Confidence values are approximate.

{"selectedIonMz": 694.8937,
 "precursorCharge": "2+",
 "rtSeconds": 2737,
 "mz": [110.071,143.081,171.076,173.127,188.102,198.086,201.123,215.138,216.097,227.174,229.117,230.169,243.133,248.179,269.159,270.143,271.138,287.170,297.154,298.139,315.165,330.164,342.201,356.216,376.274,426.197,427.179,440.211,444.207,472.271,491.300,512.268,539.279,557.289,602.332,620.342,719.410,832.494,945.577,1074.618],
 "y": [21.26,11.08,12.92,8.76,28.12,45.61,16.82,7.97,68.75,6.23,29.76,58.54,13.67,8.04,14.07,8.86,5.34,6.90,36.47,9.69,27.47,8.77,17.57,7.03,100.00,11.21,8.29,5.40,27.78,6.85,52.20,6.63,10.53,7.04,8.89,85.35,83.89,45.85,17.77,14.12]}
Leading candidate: NTVELLVEDK[TMT6plex]
Estimated confidence: near certain
PTMs: a TMT 6/10/11-plex tag on K10 | Precursor error: -2.4 ppm | Protein: Filamin-B (FLNB, O75369) | Residues: 400-409 | Species: Homo sapiens | Observed mass: 1387.773 Da | Order not shown by the fragments: N1-T2
Identified fragments: 173.127 [int(TV-CO)]; 188.102 [a2]; 198.086 [b2-H2O]; 201.123 [int(TV)]; 215.138 [int(EL-CO)]; 216.097 [b2]; 227.174 [int(LL)]; 229.117 [int(VE)]; 230.169 [cleaved tag]; 243.133 [int(EL)]; 287.170 [a3]; 297.154 [b3-H2O]; 298.139 [b3-NH3]; 315.165 [b3]; 330.164 [int(TVE)]; 342.201 [int(VEL)]; 356.216 [int(ELL)]; 376.274 [y1]; 426.197 [b4-H2O]; 427.179 [b4-NH3]; 444.207 [b4]; 491.300 [y2]; 539.279 [b5-H2O]; 557.289 [b5]; 602.332 [y3-H2O]; 620.342 [y3]; 719.410 [y4]; 832.494 [y5]; 945.577 [y6]; 1074.618 [y7]

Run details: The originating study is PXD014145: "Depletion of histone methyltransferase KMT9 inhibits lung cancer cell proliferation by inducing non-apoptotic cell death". The sample was obtained from Homo sapiens. The sample: strain: A549; material: cells; time: 3 days after transfection; medium: DMEM with 10% fetal calf serum; mixed conditions: siControl and siKMT9alpha knock-down, 4 replicates each. Proteolysis was carried out with trypsin. Recorded with HCD fragmentation (instrument: Q Exactive).